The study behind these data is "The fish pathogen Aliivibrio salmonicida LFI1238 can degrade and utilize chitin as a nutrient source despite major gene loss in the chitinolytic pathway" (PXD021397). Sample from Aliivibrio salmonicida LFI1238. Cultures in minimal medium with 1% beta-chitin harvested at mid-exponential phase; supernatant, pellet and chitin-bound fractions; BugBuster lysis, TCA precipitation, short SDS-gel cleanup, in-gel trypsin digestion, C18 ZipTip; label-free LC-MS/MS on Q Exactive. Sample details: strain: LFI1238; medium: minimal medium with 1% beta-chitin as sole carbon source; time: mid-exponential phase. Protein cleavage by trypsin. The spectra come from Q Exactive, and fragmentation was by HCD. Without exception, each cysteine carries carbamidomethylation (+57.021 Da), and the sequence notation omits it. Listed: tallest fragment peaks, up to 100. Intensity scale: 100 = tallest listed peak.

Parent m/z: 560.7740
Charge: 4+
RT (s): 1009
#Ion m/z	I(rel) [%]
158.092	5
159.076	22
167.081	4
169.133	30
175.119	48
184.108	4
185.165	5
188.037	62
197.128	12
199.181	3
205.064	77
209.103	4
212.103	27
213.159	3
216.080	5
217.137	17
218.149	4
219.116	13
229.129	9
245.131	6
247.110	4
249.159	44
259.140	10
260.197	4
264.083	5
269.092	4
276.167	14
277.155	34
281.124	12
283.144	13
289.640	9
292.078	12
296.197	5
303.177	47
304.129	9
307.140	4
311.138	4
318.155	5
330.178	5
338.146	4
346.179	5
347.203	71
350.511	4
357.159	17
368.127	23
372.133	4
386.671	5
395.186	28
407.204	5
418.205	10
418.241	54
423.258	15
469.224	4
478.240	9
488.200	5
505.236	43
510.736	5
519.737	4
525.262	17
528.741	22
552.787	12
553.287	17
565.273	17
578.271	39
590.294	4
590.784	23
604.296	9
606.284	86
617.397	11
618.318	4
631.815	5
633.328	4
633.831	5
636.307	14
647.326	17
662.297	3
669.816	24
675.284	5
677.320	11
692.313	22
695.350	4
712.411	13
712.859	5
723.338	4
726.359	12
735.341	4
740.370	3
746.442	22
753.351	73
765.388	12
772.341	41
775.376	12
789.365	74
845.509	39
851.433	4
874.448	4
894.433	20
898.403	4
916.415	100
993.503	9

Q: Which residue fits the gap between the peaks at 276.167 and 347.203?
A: The match is alanine (A): gap 71.036, residue mass 71.037.

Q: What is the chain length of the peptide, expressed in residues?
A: Its length is 21 residues.

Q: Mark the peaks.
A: 175.119 y1 +R | 276.167 y2 +T | 347.203 y3 +A | 418.241 y4 +A | 578.271 y5 +C | 289.640 y5^2 | 692.313 y6 +N | 789.365 y7 +P | 395.186 y7^2 | 159.076 b2 +SA | 565.273 b6 | 283.144 b6^2 | 636.307 b7 +A | 723.338 b8 +S | 851.433 b9 +K | 604.296 b12^2 +PVC | 669.816 b13^2 +M | 726.359 b14^2 +I | 158.092 y1-17 | 259.140 y2-17 | 330.178 y3-17 | 281.124 y5-17^2 | 675.284 y6-17 | 338.146 y6-17^2 | 772.341 y7-17 | 386.671 y7-17^2 | 695.350 a8 | 357.159 PVC internal | 372.133 PNC internal | 407.204 APTH internal | 478.240 PTHAA internal | 488.200 PVCM internal

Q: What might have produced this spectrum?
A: SAPTHAASKPVCMIPNCAATR [99%]
Probable co-eluting peptide: KVEFIGSADR, charge 2, m/z 561.30; its peaks: 505.236 y5 | 618.318 y6 | 765.388 y7 | 894.433 y8 | 993.503 y9